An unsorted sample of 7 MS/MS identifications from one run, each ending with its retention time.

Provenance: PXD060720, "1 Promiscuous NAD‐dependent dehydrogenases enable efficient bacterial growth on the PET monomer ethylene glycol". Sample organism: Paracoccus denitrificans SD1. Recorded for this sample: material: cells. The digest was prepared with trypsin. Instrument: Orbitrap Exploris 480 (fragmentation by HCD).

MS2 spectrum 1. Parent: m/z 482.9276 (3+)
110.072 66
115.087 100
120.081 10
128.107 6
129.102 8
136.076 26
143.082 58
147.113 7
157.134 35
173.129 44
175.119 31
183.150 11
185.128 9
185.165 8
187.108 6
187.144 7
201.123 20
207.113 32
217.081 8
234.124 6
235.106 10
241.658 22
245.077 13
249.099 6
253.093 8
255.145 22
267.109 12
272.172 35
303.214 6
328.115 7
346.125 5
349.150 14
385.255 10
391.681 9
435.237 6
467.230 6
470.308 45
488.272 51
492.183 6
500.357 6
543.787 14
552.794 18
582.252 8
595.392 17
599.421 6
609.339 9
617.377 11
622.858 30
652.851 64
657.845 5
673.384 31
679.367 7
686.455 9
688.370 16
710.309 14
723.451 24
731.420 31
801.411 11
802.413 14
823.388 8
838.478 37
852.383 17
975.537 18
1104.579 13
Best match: AASIEHDQLPLPR
Confidence in the match: 99%
Alternative assignments: none found
What each peak is: imm H at 110.072, a2 at 115.087, b2 at 143.082, int. SI-28 at 173.129, y1 at 175.119, int. SI at 201.123, y4^2 at 241.658, int. EH-18 at 249.099, int. HD at 253.093, y2-17 at 255.145, int. EH at 267.109, y2 at 272.172, y3 at 385.255, y8^2 at 488.272, y9-18^2 at 543.787, y9^2 at 552.794, y5 at 595.392, y10^2 at 609.339, y11^2 at 652.851, y12-18^2 at 679.367, y12^2 at 688.370, y6 at 723.451, y7 at 838.478, b8 at 852.383, y8 at 975.537, y9 at 1104.579
Eluted at 44.0 min

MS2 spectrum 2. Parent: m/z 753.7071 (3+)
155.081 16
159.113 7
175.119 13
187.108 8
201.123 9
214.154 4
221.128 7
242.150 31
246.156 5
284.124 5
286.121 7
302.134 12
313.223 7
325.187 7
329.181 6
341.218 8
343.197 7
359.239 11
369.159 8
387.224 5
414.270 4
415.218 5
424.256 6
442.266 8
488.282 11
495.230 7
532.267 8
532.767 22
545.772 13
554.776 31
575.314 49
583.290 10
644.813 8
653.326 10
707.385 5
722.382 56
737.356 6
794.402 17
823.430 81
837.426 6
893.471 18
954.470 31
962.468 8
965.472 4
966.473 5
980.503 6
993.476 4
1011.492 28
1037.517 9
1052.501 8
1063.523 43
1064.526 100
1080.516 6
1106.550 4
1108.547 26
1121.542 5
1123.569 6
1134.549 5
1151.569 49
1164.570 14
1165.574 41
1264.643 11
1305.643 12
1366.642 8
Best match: VSDILEHVSGNPGMTFSELAR
Confidence in the match: 99%
Alternative assignments: none found
What each peak is: int. PG at 155.081, a2 at 159.113, y1 at 175.119, b2 at 187.108, y2 at 246.156, b3-18 at 284.124, int. PGM at 286.121, b3 at 302.134, y3 at 359.239, a4 at 387.224, b4 at 415.218, y4 at 488.282, y10-18^2 at 545.772, y10^2 at 554.776, y5 at 575.314, b13-17^2 at 644.813, b13^2 at 653.326, y6 at 722.382, b7 at 794.402, y7 at 823.430, b8 at 893.471, y8 at 954.470, b9 at 980.503, y9-18 at 993.476, y9 at 1011.492, b10 at 1037.517, y20^2 at 1080.516, y10 at 1108.547, a11 at 1123.569, b11-17 at 1134.549, b11 at 1151.569, b13 at 1305.643, y13 at 1366.642
Probable second peptide in the scan: AGIVTPEMEFAAIR (2+), giving b3 at 242.150, b4 at 341.218, b5 at 442.266, y7 at 837.426, y8 at 966.473, y9 at 1063.523, y10 at 1164.570
Eluted at 78.7 min

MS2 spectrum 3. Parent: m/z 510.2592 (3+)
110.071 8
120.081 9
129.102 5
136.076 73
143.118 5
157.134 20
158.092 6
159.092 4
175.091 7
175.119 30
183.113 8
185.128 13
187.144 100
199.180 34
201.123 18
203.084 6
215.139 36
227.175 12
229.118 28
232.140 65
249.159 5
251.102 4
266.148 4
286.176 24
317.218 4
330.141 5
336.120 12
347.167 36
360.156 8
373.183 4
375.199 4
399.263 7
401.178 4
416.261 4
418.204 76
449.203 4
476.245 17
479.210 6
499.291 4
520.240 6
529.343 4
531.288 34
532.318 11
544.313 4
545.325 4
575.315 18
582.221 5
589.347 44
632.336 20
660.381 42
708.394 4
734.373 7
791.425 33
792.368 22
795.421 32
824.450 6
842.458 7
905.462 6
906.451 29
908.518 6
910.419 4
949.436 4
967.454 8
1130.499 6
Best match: TIALYGDYTLADGR
Confidence in the match: 99%
Alternative assignments: none found
What each peak is: imm Y at 136.076, int. IA-28 at 157.134, y1-17 at 158.092, y1 at 175.119, int. IA at 185.128, a2 at 187.144, b2 at 215.139, y2 at 232.140, y5^2 at 266.148, b3 at 286.176, y3-17 at 330.141, int. YGD at 336.120, y3 at 347.167, b4 at 399.263, y4-17 at 401.178, y4 at 418.204, int. LYGD at 449.203, y5 at 531.288, b5-18 at 544.313, y6 at 632.336, b7 at 734.373, y8 at 910.419, y9-18 at 949.436, y9 at 967.454
Probable second peptide in the scan: LDMAGPFIR (2+), giving b2 at 229.118, b3 at 360.156, y5 at 589.347, y6 at 660.381, y7 at 791.425, y8 at 906.451
Eluted at 62.4 min

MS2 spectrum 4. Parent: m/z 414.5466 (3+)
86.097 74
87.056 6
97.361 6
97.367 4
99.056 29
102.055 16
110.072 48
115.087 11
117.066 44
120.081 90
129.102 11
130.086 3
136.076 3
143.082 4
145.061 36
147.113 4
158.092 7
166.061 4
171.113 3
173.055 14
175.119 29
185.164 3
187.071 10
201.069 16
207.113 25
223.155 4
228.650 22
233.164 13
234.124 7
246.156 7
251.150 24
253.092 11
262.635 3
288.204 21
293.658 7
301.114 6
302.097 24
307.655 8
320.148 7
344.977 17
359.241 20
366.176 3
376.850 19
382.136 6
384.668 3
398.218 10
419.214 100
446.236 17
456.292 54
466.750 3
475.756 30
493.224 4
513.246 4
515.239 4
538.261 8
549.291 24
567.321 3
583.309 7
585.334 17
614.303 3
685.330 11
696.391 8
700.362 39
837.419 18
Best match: GSFLHDEPALR
Confidence in the match: 99%
Alternative assignments: none found
What each peak is: imm L/I at 86.097, imm E at 102.055, imm H at 110.072, a2 at 117.066, imm F at 120.081, b2 at 145.061, y1-17 at 158.092, y1 at 175.119, int. LH-28 at 223.155, y4^2 at 228.650, int. LH at 251.150, int. HD at 253.092, b5-18^2 at 262.635, y2 at 288.204, b6-18^2 at 320.148, y3 at 359.241, int. LHD at 366.176, int. HDE at 382.136, b7-18^2 at 384.668, int. FLH at 398.218, y7^2 at 419.214, y4 at 456.292, y8-18^2 at 466.750, y8^2 at 475.756, int. FLHD at 513.246, y9^2 at 549.291, y5-18 at 567.321, y5 at 585.334, y6 at 700.362, y7 at 837.419
Eluted at 40.2 min

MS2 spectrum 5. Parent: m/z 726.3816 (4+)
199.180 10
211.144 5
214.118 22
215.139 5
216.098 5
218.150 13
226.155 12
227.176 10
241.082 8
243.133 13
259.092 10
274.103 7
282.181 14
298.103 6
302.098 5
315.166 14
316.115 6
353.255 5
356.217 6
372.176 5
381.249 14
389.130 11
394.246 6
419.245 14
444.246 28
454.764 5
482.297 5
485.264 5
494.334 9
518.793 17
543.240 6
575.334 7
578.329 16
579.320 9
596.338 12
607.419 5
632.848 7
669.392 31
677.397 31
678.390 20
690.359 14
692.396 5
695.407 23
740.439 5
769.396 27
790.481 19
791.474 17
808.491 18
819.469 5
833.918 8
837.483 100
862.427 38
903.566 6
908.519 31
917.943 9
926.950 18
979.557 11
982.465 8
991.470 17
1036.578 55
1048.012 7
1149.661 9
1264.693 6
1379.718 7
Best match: VNTPIAVLLEEGESADDIGAAPAPKPEAK
Confidence in the match: 99%
Alternative assignments: none found
What each peak is: int. LL-28 at 199.180, int. PI at 211.144, b2 at 214.118, int. LE-28 at 215.139, int. NT at 216.098, y2 at 218.150, int. PK at 226.155, int. LL at 227.176, int. EE-18 at 241.082, int. LE at 243.133, int. EE at 259.092, int. GES at 274.103, int. PIA at 282.181, int. EEG-18 at 298.103, int. ADD at 302.098, b3 at 315.166, int. EEG at 316.115, int. LLE at 356.217, int. LEE at 372.176, int. PIAV at 381.249, int. SADD at 389.130, int. PAPK at 394.246, y8^2 at 419.245, y4 at 444.246, y9^2 at 454.764, int. PIAVL at 494.334, y11^2 at 518.793, y12^2 at 575.334, b6-18 at 578.329, b6 at 596.338, int. PIAVLL at 607.419, y13^2 at 632.848, y6 at 669.392, b7-18 at 677.397, y14^2 at 690.359, b7 at 695.407, y16^2 at 769.396, b8-18 at 790.481, b8 at 808.491, y8-18 at 819.469, y17^2 at 833.918, y8 at 837.483, y18^2 at 862.427, b9-18 at 903.566, y9 at 908.519, y19-18^2 at 917.943, y19^2 at 926.950, y10 at 979.557, y20-18^2 at 982.465, y20^2 at 991.470, y11 at 1036.578, y21^2 at 1048.012, y12 at 1149.661, y13 at 1264.693, y14 at 1379.718
Eluted at 91.5 min

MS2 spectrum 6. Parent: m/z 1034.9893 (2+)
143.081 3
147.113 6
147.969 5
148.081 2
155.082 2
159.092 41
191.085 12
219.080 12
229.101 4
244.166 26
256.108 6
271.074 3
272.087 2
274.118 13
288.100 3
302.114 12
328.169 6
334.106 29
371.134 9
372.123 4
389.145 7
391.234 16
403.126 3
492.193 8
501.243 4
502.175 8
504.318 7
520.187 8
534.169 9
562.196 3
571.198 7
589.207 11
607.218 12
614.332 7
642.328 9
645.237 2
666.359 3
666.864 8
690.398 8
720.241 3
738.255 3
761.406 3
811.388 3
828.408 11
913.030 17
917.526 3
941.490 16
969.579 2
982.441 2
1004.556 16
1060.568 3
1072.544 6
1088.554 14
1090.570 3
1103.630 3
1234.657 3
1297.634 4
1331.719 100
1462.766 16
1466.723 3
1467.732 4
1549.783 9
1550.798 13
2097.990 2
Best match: SMDWSMPMVSNLWLFPK
Confidence in the match: 99%
Alternative assignments: none found
What each peak is: y1 at 147.113, imm W at 159.092, a2 at 191.085, b2 at 219.080, int. MP at 229.101, y2 at 244.166, int. WS-18 at 256.108, int. WS at 274.118, int. DW at 302.114, int. PMV at 328.169, b3 at 334.106, int. DWS-18 at 371.134, int. DWS at 389.145, y3 at 391.234, a4 at 492.193, int. SNLW at 501.243, b4-18 at 502.175, y4 at 504.318, b4 at 520.187, b5-18 at 589.207, b5 at 607.218, int. PMVSNL at 642.328, y11^2 at 666.359, y5 at 690.398, b6-18 at 720.241, b6 at 738.255, y7 at 917.526, y8 at 1004.556, y9 at 1103.630, y10 at 1234.657, y11 at 1331.719, y12 at 1462.766, y13 at 1549.783, y13 isotope at 1550.798
Eluted at 114.8 min

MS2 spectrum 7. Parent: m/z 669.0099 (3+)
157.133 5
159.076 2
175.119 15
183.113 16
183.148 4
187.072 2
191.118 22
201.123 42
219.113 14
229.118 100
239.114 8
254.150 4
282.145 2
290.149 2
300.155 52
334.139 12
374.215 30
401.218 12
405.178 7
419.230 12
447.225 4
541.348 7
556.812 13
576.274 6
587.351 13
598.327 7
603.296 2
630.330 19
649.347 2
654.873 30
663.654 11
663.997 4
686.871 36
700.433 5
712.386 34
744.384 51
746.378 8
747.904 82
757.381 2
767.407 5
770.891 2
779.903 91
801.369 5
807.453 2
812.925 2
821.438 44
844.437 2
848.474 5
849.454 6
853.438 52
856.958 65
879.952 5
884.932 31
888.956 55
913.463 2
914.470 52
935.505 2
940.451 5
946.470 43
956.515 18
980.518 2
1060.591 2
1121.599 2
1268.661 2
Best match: LDAFADLM(+15.99)RPLGLSDQAR
Confidence in the match: 99%
Alternative assignments: none found
What each peak is: int. DA-28 at 159.076, y1 at 175.119, int. DA at 187.072, int. AF-28 at 191.118, a2 at 201.123, int. AF at 219.113, b2 at 229.118, b3-18 at 282.145, int. AFA at 290.149, b3 at 300.155, int. DAF at 334.139, y3 at 374.215, int. DAFA at 405.178, a4 at 419.230, b4 at 447.225, y10^2 at 556.812, y5 at 576.274, b11^2 at 630.330, y12-64^2 at 654.873, y12^2 at 686.871, y13-64^2 at 712.386, y13^2 at 744.384, b7 at 746.378, y14-64^2 at 747.904, y14-18^2 at 770.891, y14^2 at 779.903, y15-64^2 at 821.438, y15-18^2 at 844.437, y15^2 at 853.438, y16-64^2 at 856.958, y16-18^2 at 879.952, y16^2 at 888.956, y17-64^2 at 914.470, y17^2 at 946.470, y9 at 956.515
Eluted at 73.2 min